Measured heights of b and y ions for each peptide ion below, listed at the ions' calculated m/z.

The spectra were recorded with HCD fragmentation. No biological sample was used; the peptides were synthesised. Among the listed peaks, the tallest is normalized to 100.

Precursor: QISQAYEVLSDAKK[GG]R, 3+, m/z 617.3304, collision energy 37
1322.706 : 9 "y10"
1159.643 : 24 "y9"
1030.600 : 35 "y8"
931.532 : 84 "y7"
818.448 : 100 "y6"
731.416 : 31 "y5"
697.375 : 12 "y11 2+"
661.857 : 6 "y10 2+"
616.389 : 52 "y4"
580.325 : 8 "y9 2+"
545.352 : 7 "y3"
515.804 : 9 "y8 2+"
466.270 : 13 "y7 2+"
409.728 : 12 "y6 2+"
329.182 : 7 "b3"
308.698 : 8 "y4 2+"
242.150 : 3 "b2"
175.119 : 26 "y1"

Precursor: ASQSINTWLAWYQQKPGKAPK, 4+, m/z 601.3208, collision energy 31
1330.727 : 2 "y11"
1144.647 : 10 "y10"
1058.571 : 2 "y18 2+"
1001.505 : 1 "b9"
981.584 : 7 "y9"
958.513 : 7 "y16 2+"
901.491 : 6 "y15 2+"
888.421 : 3 "b8"
850.967 : 17 "y14 2+"
757.928 : 68 "y13 2+"
725.467 : 11 "y7"
701.385 : 100 "y12 2+"
665.867 : 44 "y11 2+"
601.330 : 33 "y15 3+"
597.372 : 32 "y6"
572.827 : 34 "y10 2+"
505.621 : 2 "y13 3+"
491.296 : 4 "y9 2+"
487.251 : 5 "b5"
467.926 : 2 "y12 3+"
374.167 : 6 "b4"
315.203 : 10 "y3"
287.135 : 3 "b3"
244.166 : 29 "y2"
159.076 : 11 "b2"
147.113 : 7 "y1"

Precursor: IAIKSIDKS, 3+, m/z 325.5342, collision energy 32
677.383 : 97 "y6"
549.288 : 100 "y5"
462.256 : 41 "y4"
349.172 : 77 "y3"
339.195 : 38 "y6 2+"
234.145 : 85 "y2"
185.128 : 37 "b2"
106.050 : 32 "y1"

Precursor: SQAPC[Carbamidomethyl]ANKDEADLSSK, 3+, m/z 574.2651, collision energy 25
864.395 : 2 "y8"
753.349 : 100 "y14 2+"
749.368 : 1 "y7"
717.830 : 91 "y13 2+"
669.304 : 4 "y12 2+"
620.325 : 2 "y6"
589.288 : 1 "y11 2+"
549.288 : 1 "y5"
434.261 : 3 "y4"
287.135 : 21 "b3"
216.098 : 45 "b2"

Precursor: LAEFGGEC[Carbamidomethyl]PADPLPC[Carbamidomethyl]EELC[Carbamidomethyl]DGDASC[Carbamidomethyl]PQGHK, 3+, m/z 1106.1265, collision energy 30
1959.763 : 3 "y17"
1573.637 : 3 "y14"
1444.594 : 12 "y13"
1428.570 : 4 "y26 2+"
1357.609 : 10 "b13"
1331.510 : 25 "y12"
1307.027 : 8 "y23 2+"
1227.012 : 25 "y22 2+"
1171.480 : 21 "y11"
1147.472 : 13 "b11"
1142.967 : 3 "y20 2+"
1085.453 : 47 "y19 2+"
1056.453 : 37 "y10"
1036.927 : 4 "y18 2+"
1032.446 : 3 "b10"
999.431 : 9 "y9"
980.385 : 100 "y17 2+"
931.859 : 8 "y16 2+"
884.404 : 28 "y8"
864.356 : 16 "b8"
813.367 : 16 "y7"
726.335 : 17 "y6"
722.801 : 2 "y13 2+"
704.325 : 12 "b7"
666.259 : 9 "y12 2+"
575.282 : 3 "b6"
566.305 : 44 "y5"
528.730 : 4 "y10 2+"
518.261 : 2 "b5"
461.239 : 3 "b4"
341.193 : 10 "y3"
314.171 : 26 "b3"
284.172 : 3 "y2"
185.128 : 32 "b2"

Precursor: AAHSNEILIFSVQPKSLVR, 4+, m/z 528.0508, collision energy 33
1160.679 : 9 "y10"
1013.610 : 16 "y9"
926.578 : 12 "y8"
836.426 : 32 "b8"
827.510 : 29 "y7"
723.342 : 54 "b7"
699.451 : 99 "y6"
693.927 : 15 "y12 2+"
637.385 : 40 "y11 2+"
610.258 : 83 "b6"
602.398 : 4 "y5"
580.843 : 100 "y10 2+"
507.309 : 34 "y9 2+"
481.215 : 6 "b5"
474.303 : 7 "y4"
463.793 : 9 "y8 2+"
418.717 : 1 "b8 2+"
414.259 : 2 "y7 2+"
367.172 : 4 "b4"
362.175 : 4 "b7 2+"
350.229 : 5 "y6 2+"
305.633 : 5 "b6 2+"
280.140 : 6 "b3"
274.187 : 1 "y2"
175.119 : 11 "y1"

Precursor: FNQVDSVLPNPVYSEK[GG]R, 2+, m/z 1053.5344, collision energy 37
1716.891 : 3 "y14"
1617.823 : 10 "y13"
1502.796 : 12 "y12"
1415.764 : 5 "y11"
1316.696 : 32 "y10"
1203.612 : 100 "y9"
1106.559 : 5 "y8"
992.516 : 24 "y7"
895.463 : 3 "y6"
796.395 : 13 "y5"
790.373 : 2 "b7"
691.305 : 3 "b6"
633.331 : 12 "y4"
604.273 : 2 "b5"
546.299 : 3 "y3"
489.246 : 5 "b4"
417.257 : 20 "y2"
390.177 : 26 "b3"
262.119 : 22 "b2"
175.119 : 9 "y1"